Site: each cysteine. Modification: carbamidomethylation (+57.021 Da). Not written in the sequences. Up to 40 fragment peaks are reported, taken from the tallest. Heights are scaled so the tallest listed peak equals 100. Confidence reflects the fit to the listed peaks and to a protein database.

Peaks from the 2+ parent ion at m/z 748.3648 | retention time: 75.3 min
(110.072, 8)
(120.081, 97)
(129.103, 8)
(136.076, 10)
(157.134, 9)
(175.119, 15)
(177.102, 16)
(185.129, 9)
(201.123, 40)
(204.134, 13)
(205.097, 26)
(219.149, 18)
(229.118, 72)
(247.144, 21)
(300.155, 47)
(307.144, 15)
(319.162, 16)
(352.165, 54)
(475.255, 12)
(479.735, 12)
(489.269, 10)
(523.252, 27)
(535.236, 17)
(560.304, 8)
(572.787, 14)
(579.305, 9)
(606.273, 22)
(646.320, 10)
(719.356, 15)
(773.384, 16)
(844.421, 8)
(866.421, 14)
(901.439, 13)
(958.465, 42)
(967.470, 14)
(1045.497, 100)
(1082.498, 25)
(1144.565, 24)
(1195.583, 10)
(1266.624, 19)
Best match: GFFVSGGAGHAFWR
Conf.: almost certain
Alternative assignments: none in contention
Modified residues: none | Molecular formula: C72H94N20O16 | Calculated monoisotopic mass: 1494.7157 Da | Share of listed intensity explained: 57% | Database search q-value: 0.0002 | Measured neutral mass: 1494.715 Da
Peak identities: immonium H (110.072), immonium F (120.081), y1 (175.119), a2 (177.102), b2 (205.097), internal FV-CO (219.149), internal FV (247.144), b3 (352.165), y9(2+) (479.735), y10(2+) (523.252), y11(2+) (572.787), y4 (579.305), y12(2+) (646.320), y6 (773.384), y7 (844.421), y8 (901.439), y9 (958.465), y10 (1045.497), y11 (1144.565)

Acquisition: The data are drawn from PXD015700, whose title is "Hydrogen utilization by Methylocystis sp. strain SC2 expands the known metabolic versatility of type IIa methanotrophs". The analysed material came from Methylocystis hydrogenophila. The peptides come from proteins digested with trypsin. Data were collected on Q Exactive.